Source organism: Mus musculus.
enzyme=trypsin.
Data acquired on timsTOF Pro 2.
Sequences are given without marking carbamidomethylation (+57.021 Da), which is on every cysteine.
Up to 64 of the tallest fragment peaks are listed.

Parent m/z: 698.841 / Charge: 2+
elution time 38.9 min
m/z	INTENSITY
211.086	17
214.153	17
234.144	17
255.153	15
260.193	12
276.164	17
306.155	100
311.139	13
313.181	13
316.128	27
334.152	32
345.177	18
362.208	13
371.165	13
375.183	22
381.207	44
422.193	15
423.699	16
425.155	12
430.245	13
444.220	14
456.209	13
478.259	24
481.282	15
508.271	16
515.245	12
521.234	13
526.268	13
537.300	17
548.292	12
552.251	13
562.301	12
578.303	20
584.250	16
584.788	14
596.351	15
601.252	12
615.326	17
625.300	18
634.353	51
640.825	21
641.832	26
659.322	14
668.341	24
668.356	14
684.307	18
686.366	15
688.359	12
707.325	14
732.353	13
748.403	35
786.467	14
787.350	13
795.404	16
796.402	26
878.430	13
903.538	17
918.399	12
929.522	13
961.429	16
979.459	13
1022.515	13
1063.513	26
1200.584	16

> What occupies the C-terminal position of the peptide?
Lysine, symbol K.

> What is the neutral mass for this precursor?
From (m/z − 1.00728) × 2 we get 1395.667 Da.

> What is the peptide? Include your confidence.
FWWENPGVFSK (confidence 99%)

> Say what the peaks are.
ion	m/z
y2+	234.144
a2+	306.155
b2+	334.152
y3+	381.207
y5+	537.300
y10++	625.300
y6+	634.353
y7+	748.403
y9+	1063.513

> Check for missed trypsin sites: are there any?
No missed sites.

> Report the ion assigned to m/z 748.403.
The ion y7+ gives the peak at m/z 748.403; it corresponds to the last 7 residues (NPGVFSK), charge 1+.

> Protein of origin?
Myeloperoxidase (Mpo, P11247), residues 652 to 662.